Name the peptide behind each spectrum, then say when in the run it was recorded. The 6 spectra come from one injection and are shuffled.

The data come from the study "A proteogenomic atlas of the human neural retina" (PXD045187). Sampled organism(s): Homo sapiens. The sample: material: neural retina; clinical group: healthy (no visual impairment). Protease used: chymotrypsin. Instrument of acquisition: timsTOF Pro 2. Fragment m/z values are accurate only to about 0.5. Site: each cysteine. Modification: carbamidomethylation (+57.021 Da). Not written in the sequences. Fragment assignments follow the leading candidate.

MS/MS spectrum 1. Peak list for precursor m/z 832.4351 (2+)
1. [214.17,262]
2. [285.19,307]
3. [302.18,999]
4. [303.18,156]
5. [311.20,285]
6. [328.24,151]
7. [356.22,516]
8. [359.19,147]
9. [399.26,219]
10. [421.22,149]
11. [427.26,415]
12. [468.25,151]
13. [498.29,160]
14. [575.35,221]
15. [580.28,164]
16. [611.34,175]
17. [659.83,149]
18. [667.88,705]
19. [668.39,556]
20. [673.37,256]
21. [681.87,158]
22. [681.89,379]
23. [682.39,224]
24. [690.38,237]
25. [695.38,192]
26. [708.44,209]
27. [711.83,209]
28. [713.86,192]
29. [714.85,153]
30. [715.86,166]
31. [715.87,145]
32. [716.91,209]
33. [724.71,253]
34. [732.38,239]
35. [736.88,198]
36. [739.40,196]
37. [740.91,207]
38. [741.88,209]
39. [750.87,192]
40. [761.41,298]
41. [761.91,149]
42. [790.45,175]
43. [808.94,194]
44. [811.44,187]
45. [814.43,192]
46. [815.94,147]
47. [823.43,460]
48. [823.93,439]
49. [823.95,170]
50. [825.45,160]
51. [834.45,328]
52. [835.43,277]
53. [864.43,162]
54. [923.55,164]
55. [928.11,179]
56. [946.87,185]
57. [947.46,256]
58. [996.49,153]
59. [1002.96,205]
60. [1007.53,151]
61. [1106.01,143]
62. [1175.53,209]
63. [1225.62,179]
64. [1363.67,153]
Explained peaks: [(214.17, "b3"), (285.19, "b4"), (302.18, "y2"), (328.24, "a5"), (356.22, "b5"), (399.26, "a6"), (421.22, "y3-H2O"), (427.26, "b6"), (498.29, "b7"), (668.39, "b9"), (681.89, "b16^2"), (690.38, "y14^2"), (761.41, "y16^2"), (823.43, "parent-H2O^2"), (923.55, "b11"), (996.49, "y9"), (1225.62, "b15")]
Proposed peptide: AAAAAAAAVVRGTGSHPW (0.99)
Retention time: 23.2 min

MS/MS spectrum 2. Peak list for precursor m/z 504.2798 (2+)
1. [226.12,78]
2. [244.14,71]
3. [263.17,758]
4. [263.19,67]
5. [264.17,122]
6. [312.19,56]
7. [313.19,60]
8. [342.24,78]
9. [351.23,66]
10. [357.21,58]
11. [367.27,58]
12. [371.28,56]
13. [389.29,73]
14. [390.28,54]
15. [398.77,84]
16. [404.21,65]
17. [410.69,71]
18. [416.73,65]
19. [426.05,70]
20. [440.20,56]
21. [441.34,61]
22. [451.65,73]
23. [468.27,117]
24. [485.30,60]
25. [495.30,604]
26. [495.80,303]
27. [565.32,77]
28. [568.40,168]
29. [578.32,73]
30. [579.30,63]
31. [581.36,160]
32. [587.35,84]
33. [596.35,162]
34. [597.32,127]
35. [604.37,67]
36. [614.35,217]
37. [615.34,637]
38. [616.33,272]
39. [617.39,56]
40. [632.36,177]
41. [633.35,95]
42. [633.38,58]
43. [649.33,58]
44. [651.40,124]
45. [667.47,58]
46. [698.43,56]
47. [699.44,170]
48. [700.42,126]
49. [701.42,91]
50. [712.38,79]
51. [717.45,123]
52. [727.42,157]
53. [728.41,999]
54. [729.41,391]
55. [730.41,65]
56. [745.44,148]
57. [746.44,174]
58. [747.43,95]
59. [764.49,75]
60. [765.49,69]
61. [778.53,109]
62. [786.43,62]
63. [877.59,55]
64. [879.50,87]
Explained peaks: [(226.12, "b2-H2O"), (244.14, "b2"), (263.17, "y2"), (357.21, "b3"), (468.27, "b4-NH3"), (485.30, "b4"), (495.30, "parent-H2O^2"), (604.37, "a5"), (614.35, "b5-H2O"), (615.34, "b5-NH3"), (616.33, "b5-NH3+i"), (632.36, "b5"), (633.35, "b5+i"), (651.40, "y5"), (717.45, "a6"), (727.42, "b6-H2O"), (728.41, "b6-NH3"), (729.41, "b6-NH3+i"), (745.44, "b6"), (764.49, "y6"), (879.50, "y7")]
Proposed peptide: QDIKFLPF (0.99)
Retention time: 39.1 min

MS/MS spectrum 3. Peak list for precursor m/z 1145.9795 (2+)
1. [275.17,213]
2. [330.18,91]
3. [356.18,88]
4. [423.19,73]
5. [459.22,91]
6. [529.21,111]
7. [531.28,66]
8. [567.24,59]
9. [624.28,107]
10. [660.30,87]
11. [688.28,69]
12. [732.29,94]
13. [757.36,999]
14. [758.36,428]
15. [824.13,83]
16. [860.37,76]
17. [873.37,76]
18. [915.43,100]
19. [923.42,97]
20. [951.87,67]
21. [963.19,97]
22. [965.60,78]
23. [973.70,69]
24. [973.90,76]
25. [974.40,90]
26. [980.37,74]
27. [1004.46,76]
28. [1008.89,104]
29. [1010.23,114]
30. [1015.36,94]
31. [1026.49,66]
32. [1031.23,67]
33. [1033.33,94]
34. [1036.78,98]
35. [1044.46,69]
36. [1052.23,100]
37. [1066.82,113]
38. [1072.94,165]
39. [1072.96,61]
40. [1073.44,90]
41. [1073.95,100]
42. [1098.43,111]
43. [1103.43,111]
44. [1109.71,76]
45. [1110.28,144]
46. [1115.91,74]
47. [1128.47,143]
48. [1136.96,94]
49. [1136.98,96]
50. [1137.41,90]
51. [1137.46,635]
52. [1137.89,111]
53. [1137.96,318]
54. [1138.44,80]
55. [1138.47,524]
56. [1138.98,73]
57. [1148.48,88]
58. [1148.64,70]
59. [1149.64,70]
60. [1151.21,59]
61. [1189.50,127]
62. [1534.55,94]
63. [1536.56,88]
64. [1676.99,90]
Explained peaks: [(275.17, "y2"), (330.18, "b3"), (459.22, "b4"), (529.21, "b5-NH3"), (531.28, "y5"), (624.28, "b12^2"), (660.30, "y6"), (732.29, "b7"), (757.36, "y7"), (758.36, "y7+i"), (860.37, "b8"), (873.37, "y17^2"), (915.43, "y9"), (974.40, "b9"), (1008.89, "b20^2"), (1026.49, "y10-H2O"), (1044.46, "y10"), (1072.94, "b21^2 or y21-H2O^2"), (1103.43, "b10"), (1137.46, "parent-H2O^2"), (1137.96, "parent-NH3^2"), (1534.55, "b15")]
Proposed peptide: QNSESGEKNEGSESAPEGQAQQ (0.99)
Retention time: 7.6 min

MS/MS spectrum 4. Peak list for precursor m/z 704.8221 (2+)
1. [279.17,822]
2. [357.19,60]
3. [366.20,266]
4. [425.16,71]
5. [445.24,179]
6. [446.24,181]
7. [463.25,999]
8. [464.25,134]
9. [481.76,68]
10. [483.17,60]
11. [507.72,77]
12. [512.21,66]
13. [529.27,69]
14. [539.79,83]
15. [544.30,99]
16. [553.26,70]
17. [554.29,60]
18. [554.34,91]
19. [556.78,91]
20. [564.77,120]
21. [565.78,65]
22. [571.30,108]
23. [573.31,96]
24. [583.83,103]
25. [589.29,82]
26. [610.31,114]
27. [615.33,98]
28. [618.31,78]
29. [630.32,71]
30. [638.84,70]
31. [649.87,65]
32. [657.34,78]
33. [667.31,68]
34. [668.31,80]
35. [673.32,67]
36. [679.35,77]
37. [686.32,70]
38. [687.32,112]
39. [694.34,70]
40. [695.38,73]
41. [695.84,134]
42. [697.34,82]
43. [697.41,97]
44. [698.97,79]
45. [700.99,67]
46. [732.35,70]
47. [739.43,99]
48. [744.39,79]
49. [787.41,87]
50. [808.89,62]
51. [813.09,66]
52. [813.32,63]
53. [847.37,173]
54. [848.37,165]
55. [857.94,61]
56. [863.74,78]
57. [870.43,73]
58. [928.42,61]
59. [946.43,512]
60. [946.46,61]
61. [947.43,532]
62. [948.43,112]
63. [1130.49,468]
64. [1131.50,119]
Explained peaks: [(279.17, "y2"), (357.19, "b3-H2O"), (366.20, "y3"), (445.24, "y4-H2O"), (446.24, "b4"), (463.25, "y4"), (464.25, "y4+i"), (529.27, "b5-H2O"), (544.30, "y5-H2O"), (618.31, "b6"), (695.84, "parent-H2O^2"), (732.35, "b7"), (847.37, "b8"), (928.42, "b9-H2O"), (946.43, "b9"), (1130.49, "b11")]
Proposed peptide: KMDATANDVPSPY (0.99)
Retention time: 19.8 min

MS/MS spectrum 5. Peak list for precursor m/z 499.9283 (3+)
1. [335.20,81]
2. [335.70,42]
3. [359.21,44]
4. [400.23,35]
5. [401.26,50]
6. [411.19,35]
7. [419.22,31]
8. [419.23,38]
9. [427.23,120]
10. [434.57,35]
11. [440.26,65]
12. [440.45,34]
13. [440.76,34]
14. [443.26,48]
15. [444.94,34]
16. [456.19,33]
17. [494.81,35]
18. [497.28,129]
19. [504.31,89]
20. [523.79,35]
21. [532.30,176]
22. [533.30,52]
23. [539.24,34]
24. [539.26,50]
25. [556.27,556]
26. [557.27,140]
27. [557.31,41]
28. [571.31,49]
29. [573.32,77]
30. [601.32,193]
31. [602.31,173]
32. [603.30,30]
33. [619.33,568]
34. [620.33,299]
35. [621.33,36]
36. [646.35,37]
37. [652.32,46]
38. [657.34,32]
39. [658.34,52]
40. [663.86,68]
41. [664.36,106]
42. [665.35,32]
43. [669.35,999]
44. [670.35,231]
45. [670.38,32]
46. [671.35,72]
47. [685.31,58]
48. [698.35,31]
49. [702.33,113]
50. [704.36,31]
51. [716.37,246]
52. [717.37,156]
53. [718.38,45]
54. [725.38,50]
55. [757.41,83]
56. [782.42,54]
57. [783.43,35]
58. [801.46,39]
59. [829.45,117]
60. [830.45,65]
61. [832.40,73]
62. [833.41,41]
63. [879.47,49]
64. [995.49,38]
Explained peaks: [(335.20, "y5^2"), (427.23, "y3"), (440.26, "y7^2"), (504.31, "b4"), (539.26, "y4-NH3"), (556.27, "y4"), (557.27, "y4+i"), (571.31, "y9^2"), (601.32, "b5-H2O"), (619.33, "b5"), (620.33, "b5+i"), (652.32, "y5-NH3"), (669.35, "y5"), (670.35, "y5+i"), (698.35, "b6-H2O"), (716.37, "b6"), (782.42, "y6"), (783.43, "y6+i"), (829.45, "b7"), (830.45, "b7+i"), (879.47, "y7")]
Proposed peptide: KDLFDPIIEDRH (0.99)
Retention time: 25.2 min

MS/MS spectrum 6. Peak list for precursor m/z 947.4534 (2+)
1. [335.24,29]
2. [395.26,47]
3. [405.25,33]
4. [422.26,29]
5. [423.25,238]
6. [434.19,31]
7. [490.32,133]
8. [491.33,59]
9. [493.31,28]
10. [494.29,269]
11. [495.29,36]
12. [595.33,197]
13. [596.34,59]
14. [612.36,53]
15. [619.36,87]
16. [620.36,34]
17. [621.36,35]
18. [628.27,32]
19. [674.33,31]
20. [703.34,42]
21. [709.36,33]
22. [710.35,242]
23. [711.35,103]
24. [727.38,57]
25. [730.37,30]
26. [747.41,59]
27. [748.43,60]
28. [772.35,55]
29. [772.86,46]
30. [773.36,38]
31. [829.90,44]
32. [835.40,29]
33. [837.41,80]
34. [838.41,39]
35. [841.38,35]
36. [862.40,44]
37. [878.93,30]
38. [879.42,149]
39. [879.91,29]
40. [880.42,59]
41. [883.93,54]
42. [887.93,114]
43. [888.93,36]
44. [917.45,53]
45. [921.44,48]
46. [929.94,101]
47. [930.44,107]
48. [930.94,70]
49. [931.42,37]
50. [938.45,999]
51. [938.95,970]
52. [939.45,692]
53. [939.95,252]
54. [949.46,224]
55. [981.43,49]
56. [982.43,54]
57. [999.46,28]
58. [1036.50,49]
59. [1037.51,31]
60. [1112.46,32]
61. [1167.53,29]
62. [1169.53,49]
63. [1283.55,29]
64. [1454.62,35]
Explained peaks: [(422.26, "b4-H2O"), (423.25, "b4-NH3"), (490.32, "y4"), (491.33, "y4+i"), (493.31, "b5-H2O"), (494.29, "b5-NH3"), (495.29, "b5-NH3+i"), (595.33, "b6-NH3"), (596.34, "b6-NH3+i"), (612.36, "b6"), (619.36, "y5"), (620.36, "y5+i"), (709.36, "b7-H2O"), (710.35, "b7-NH3"), (711.35, "b7-NH3+i"), (727.38, "b7"), (730.37, "y6-NH3"), (747.41, "y6"), (841.38, "b8-NH3"), (887.93, "b16^2"), (938.45, "parent-H2O^2"), (999.46, "b10-NH3"), (1036.50, "y9"), (1037.51, "y9+i"), (1167.53, "y10"), (1454.62, "y13")]
Proposed peptide: QPTLATDMGTMQERITT (0.99)
Retention time: 28.5 min